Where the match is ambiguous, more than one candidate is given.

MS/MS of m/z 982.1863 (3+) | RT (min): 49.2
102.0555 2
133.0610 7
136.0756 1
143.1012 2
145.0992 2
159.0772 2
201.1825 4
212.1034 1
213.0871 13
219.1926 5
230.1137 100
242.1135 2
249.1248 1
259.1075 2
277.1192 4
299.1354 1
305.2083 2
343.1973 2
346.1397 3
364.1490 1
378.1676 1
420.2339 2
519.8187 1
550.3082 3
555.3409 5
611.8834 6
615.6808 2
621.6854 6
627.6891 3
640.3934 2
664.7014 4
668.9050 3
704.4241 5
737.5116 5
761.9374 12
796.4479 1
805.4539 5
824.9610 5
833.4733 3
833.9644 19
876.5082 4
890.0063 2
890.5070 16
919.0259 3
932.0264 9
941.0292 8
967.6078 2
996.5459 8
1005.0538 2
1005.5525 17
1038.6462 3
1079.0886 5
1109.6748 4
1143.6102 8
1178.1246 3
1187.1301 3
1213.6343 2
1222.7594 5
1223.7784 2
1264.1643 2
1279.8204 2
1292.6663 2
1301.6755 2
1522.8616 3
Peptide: (+304.21)-K(+304.21)TEAALGGADSGLTEFESATGIPN
Match confidence: high
Mods: an iTRAQ 8-plex tag on the N-terminus and an iTRAQ 8-plex tag on K1
Molecular formula: C113[13C]14H206N32[15N]2O45
Monoisotopic mass: 2943.5287 Da
Precursor mass error: +2.9 ppm
Share of listed intensity explained: 85%
Backbone bonds with an ion: 20 of 23
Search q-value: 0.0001
Precursor neutral mass: 2943.537 Da
Peptide ends: one end was not made by the enzyme
Assignments: immonium E = 102.0555; y1 = 133.0610; internal SA = 159.0772; y2-H2O = 212.1034; y2-NH3 = 213.0871; y2 = 230.1137; internal EF-CO = 249.1248; internal EF-H2O = 259.1075; internal EF = 277.1192; y3 = 343.1973; internal FES-H2O = 346.1397; internal FES = 364.1490; internal TEF = 378.1676; b4 2+ = 519.8187; b5 2+ = 555.3409; b6 2+ = 611.8834; b7 2+ = 640.3934; b8 2+ = 668.9050; b9 2+ = 704.4241; b1 = 737.5116; b10 2+ = 761.9374; b11-H2O 2+ = 796.4479; b11 2+ = 805.4539; b12-H2O 2+ = 824.9610; b12 2+ = 833.9644; b13 2+ = 890.5070; b14-H2O 2+ = 932.0264; b14 2+ = 941.0292; b3 = 967.6078; b15-H2O 2+ = 996.5459; b15 2+ = 1005.5525; b4 = 1038.6462; b16 2+ = 1079.0886; b5 = 1109.6748; b17 2+ = 1143.6102; b18-H2O 2+ = 1178.1246; b18 2+ = 1187.1301; b19-H2O 2+ = 1213.6343; b6 = 1222.7594; b20-H2O 2+ = 1264.1643; b21-H2O 2+ = 1292.6663; b21 2+ = 1301.6755; b10 = 1522.8616

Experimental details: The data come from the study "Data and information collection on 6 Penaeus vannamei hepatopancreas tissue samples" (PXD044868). The sample comes from Penaeus vannamei. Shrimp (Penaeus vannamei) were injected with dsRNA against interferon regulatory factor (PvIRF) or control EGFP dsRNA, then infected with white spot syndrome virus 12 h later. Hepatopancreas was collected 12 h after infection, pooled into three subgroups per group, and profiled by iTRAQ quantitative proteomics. The sample: material: hepatopancreas; treatment: white spot syndrome virus infection; time: 12 h post infection. Cleavage enzyme: trypsin. MS/MS acquired on Q Exactive HF.